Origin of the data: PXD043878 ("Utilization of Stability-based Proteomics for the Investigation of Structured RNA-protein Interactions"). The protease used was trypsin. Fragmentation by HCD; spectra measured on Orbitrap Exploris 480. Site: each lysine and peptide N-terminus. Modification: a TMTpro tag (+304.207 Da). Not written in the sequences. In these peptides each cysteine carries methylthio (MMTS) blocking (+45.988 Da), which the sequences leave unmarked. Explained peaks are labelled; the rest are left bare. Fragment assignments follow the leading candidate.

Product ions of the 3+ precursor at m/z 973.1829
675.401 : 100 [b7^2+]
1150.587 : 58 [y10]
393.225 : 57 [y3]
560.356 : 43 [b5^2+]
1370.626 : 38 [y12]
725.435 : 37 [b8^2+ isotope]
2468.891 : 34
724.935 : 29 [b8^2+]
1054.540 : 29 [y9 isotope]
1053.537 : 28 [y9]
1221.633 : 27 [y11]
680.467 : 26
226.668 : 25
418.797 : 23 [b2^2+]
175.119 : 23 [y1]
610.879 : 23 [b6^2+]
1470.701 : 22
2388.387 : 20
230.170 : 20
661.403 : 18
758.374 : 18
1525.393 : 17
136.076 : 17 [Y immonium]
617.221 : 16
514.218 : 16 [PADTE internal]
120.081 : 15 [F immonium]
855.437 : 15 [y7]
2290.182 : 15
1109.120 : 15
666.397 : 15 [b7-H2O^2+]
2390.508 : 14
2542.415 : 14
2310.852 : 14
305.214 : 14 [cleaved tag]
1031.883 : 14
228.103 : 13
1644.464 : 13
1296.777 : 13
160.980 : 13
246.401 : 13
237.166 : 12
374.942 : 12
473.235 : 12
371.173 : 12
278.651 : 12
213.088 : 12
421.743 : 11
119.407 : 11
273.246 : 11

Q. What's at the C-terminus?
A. R (arginine).

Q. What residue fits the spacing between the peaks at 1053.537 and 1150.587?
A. The gap is 97.050, which matches proline (P), residue mass 97.053.

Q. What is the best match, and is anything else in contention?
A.
* KVPADTEVVCAPPTAYIDFAR (prob. 0.99)

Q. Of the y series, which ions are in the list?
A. y1, y3, y7, y9, y10, y11 and y12.

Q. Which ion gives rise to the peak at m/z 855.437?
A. Ion: y7. m/z: 855.437. Corresponds to the last 7 residues (AYIDFAR), charge 1+.